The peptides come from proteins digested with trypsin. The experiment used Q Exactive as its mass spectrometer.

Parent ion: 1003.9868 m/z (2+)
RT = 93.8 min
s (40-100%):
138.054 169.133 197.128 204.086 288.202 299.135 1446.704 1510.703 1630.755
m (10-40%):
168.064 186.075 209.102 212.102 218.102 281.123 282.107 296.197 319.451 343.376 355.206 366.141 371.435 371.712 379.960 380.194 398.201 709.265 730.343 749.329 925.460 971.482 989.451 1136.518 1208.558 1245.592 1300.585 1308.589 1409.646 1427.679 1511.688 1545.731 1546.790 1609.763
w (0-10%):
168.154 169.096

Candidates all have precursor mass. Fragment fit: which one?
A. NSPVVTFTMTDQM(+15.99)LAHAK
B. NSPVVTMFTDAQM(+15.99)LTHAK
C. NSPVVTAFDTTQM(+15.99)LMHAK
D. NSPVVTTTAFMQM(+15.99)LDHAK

D. The number of matched b and y ions is 6 for A, 6 for B, 6 for C and 10 for D.

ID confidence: very likely
Also possible: NSPVVTTTAFM(+15.99)QMLDHAK | long shot
Matched peaks, assuming the first:
281.123 → b3-H2O
282.107 → b3-NH3
296.197 → int PVV
299.135 → b3
355.206 → y3
380.194 → b4-H2O
398.201 → b4
730.343 → y6
989.451 → y8
1136.518 → y9
1308.589 → y11
1409.646 → y12
1446.704 → y13-CH4SO
1510.703 → y13
1609.763 → y14